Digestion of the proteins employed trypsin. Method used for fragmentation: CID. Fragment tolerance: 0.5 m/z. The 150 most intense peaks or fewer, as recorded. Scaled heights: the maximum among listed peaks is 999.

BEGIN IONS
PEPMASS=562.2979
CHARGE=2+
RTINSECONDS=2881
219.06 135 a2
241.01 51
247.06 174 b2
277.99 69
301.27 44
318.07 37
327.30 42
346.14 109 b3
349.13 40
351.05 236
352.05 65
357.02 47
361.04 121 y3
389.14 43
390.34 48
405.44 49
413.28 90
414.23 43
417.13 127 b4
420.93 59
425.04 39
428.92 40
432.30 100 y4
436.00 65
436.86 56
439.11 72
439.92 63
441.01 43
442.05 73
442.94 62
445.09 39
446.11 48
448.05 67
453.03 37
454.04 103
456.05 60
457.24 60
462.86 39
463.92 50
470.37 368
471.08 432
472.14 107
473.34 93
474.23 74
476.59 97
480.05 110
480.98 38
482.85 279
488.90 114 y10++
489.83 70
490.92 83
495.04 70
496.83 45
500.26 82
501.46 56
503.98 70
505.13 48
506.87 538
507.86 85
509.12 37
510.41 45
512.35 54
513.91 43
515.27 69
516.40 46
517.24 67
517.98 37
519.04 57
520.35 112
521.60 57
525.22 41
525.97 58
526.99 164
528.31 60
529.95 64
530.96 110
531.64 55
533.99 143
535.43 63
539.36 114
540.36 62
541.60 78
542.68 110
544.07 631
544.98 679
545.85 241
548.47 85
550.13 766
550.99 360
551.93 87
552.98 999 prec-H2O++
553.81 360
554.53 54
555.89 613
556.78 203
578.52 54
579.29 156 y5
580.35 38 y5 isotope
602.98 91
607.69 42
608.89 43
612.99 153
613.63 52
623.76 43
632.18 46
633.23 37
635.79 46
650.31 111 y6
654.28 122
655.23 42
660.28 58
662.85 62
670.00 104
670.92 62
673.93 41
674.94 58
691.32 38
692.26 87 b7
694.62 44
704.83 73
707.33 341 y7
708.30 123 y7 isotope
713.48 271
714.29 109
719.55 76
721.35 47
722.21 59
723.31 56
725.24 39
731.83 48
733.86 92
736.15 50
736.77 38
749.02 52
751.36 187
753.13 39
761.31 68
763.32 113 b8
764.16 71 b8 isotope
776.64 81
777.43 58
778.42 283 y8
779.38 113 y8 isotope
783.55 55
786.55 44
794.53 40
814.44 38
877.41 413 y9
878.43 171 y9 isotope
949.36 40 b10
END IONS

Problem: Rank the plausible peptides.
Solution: FVVAGAFAGER
Chance of being right: 0.99
Next best: none

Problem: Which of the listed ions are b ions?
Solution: b2, b3, b4, b7, b8 and b10.

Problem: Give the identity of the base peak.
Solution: At m/z 552.98 the ion is prec-H2O++, which denotes the whole peptide after loss of water.

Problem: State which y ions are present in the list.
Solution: y3, y4, y5, y6, y7, y8, y9 and y10.